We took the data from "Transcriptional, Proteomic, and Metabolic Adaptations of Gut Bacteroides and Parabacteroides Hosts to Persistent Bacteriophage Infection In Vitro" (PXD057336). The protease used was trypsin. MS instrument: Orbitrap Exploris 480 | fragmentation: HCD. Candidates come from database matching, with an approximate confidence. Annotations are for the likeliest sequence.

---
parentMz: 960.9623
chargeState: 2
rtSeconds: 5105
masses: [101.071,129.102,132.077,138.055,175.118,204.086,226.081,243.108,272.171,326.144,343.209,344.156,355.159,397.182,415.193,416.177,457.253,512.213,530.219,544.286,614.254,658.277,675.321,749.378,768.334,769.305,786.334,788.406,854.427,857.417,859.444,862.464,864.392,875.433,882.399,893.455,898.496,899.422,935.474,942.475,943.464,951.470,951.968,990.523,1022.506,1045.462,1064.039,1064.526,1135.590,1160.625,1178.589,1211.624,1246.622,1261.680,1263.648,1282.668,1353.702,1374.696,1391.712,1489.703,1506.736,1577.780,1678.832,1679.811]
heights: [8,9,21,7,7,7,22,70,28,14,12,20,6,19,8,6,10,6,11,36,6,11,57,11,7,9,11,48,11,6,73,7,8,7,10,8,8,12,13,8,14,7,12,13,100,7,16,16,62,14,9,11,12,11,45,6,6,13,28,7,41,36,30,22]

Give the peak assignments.
1022.51 y9 | 859.44 y8 | 243.11 b2 | 1135.59 y10 | 675.32 y6 | 788.41 y7 | 1263.65 y11 | 1506.74 y13 | 1577.78 y14 | 544.29 y5 | 1678.83 y15 | 1391.71 y12 | 272.17 y2 | 226.08 b2-NH3 | 344.16 b3 | 397.18 b4-H2O | 326.14 b3-H2O | 343.21 y3 | 899.42 b8 | 786.33 b7 | 658.28 b6 | 530.22 b5 | 457.25 y4 | 882.40 b8-NH3 | 769.31 b7-NH3 | 101.07 Imm-Q | 415.19 b4 | 175.12 y1 | 1489.70 y13-NH3 | 1045.46 b9-NH3 | 416.18 int(QTAD) | 512.21 b5-H2O

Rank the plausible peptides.
NQTADQQLYALMSNAPR
Confidence in the match: almost certain

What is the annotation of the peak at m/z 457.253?
mz=457.253; ion=y4; description=the last 4 residues (NAPR), charge 1+

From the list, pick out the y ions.
y1, y2, y3, y4, y5, y6, y7, y8, y9, y10, y11, y12, y13, y14 and y15.